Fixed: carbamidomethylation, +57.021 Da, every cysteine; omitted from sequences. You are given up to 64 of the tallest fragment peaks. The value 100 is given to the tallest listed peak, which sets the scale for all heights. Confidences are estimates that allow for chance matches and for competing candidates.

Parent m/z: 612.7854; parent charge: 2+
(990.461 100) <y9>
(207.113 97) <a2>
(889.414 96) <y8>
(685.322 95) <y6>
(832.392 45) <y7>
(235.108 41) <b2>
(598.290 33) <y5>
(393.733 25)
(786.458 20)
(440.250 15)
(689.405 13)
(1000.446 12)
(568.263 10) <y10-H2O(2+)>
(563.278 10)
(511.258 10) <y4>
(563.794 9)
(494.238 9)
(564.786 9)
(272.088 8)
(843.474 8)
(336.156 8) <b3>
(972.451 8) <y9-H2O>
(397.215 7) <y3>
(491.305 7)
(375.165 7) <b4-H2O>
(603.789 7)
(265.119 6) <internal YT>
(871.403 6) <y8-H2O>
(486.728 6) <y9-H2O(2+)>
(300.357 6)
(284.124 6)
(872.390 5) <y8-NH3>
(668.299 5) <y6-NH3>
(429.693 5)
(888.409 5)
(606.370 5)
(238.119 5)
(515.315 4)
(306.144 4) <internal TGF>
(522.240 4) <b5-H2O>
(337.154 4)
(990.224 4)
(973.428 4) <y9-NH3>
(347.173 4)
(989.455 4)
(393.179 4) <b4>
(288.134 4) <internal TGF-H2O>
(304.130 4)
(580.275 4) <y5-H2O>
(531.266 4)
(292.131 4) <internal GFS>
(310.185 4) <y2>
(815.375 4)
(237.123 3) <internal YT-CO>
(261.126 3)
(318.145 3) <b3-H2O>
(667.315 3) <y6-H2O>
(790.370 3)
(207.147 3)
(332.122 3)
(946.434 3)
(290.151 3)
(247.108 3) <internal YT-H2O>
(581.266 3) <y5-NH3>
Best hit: AYTGFSSNSER[+6.0201], very strong, 99%
Share of listed intensity explained: 73%; Backbone bonds with an ion: 8 of 10; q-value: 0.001; Protein's organism: Homo sapiens; Neutral mass: 1223.556 Da; Order not fixed by the main ion series: A1-Y2, E10-R11

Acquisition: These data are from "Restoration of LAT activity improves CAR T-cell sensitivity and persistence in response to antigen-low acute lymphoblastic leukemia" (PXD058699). Sample species: Homo sapiens. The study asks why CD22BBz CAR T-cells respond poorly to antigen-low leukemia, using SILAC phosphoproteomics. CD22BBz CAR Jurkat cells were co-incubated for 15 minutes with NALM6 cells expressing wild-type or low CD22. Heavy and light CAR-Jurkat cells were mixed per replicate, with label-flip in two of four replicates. Experimental condition: strain: Jurkat (CD22BBz CAR clone) co-incubated with NALM6; material: cells; time: 15 min co-incubation; extract: phosphopeptides (TiO2 and Fe-NTA enrichment); fraction: high pH fraction 11. Protease for the digest: trypsin. Instrument used: Q Exactive HF-X. Fragmentation used: HCD.